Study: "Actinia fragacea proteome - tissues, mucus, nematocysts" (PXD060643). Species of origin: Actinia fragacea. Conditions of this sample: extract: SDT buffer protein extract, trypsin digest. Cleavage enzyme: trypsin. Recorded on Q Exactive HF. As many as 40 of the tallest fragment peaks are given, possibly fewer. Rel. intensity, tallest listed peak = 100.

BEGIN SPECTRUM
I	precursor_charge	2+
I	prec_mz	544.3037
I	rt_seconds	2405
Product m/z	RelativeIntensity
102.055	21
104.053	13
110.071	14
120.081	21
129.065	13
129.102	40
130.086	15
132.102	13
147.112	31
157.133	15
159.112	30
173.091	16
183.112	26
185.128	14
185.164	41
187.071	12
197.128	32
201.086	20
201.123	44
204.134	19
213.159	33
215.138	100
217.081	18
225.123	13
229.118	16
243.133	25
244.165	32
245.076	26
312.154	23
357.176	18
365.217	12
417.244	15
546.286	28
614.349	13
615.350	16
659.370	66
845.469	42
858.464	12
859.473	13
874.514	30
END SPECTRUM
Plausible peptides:
* EISVLENVGK, 99%
Molecular formula: C47H82N12O17
Monoisotopic mass: 1086.5921 Da
Matched intensity: 46%
Cleavages seen: 6 of 9
Stretches of unproven order: E1-I2, S3-V4, N7-V8
Ions assigned: a1 at 102.055, y1-18 at 129.102, y1-17 at 130.086, y1 at 147.112, y2 at 204.134, a2 at 215.138, b2-18 at 225.123, b2 at 243.133, b3-18 at 312.154, int(LEN) at 357.176, y4 at 417.244, y5 at 546.286, y6 at 659.370, y8 at 845.469